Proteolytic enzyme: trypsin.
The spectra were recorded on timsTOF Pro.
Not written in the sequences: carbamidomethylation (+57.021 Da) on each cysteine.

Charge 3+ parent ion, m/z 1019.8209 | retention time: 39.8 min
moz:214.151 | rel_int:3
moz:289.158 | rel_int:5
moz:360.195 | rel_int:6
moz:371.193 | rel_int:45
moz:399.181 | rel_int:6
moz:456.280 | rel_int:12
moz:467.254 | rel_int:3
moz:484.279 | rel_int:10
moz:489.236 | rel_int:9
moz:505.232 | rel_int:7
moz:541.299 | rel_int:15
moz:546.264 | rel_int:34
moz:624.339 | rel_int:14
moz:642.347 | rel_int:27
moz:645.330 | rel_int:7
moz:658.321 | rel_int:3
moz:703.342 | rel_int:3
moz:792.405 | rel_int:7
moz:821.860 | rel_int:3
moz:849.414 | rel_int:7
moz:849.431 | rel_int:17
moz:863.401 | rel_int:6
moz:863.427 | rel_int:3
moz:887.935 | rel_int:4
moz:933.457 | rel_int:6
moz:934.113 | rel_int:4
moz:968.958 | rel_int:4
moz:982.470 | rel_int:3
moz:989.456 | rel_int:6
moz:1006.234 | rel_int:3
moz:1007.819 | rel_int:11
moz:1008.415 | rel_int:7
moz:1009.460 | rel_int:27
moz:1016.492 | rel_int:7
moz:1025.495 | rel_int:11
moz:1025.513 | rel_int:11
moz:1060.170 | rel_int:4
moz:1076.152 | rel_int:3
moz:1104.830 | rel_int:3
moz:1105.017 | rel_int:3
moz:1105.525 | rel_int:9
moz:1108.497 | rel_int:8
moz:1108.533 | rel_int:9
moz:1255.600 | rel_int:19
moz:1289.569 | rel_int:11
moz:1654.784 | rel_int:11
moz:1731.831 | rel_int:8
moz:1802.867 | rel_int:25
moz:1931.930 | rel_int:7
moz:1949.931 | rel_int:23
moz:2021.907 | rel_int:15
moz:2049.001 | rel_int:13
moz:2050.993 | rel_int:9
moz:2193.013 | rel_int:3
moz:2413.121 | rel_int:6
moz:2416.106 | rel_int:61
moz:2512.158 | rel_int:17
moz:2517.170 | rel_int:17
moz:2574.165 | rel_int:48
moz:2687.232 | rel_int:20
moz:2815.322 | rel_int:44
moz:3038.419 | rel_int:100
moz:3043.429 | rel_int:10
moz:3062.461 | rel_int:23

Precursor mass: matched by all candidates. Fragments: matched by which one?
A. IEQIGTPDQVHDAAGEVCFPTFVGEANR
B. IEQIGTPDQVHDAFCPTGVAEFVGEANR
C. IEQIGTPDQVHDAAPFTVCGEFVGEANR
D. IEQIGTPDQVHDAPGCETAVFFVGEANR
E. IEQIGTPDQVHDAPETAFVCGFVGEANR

Best fit: E

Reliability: very high
Matched peaks: 289.158 = y(2)+; 360.195 = y(3)+; 489.236 = y(4)+; 546.264 = y(5)+; 645.330 = y(6)+; 792.405 = y(7)+; 849.414 = y(8)+; 1009.460 = y(9)+; 505.232 = y(9)++; 1108.533 = y(10)+; 1255.600 = y(11)+; 2416.106 = y(22)+; 2517.170 = y(23)+; 2574.165 = y(24)+; 2687.232 = y(25)+; 2815.322 = y(26)+; 371.193 = b(3)+; 484.279 = b(4)+; 541.299 = b(5)+; 642.347 = b(6)+; 982.470 = b(9)+; 1731.831 = b(16)+; 1802.867 = b(17)+; 1949.931 = b(18)+; 2049.001 = b(19)+; 1105.017 = b(20)++; 2413.121 = b(22)+; 2512.158 = b(23)+; 467.254 = b(4)-NH3+; 624.339 = b(6)-H2O+; 658.321 = b(12)-H2O++; 1931.930 = b(18)-H2O+; 1016.492 = b(19)-NH3++; 456.280 = a(4)+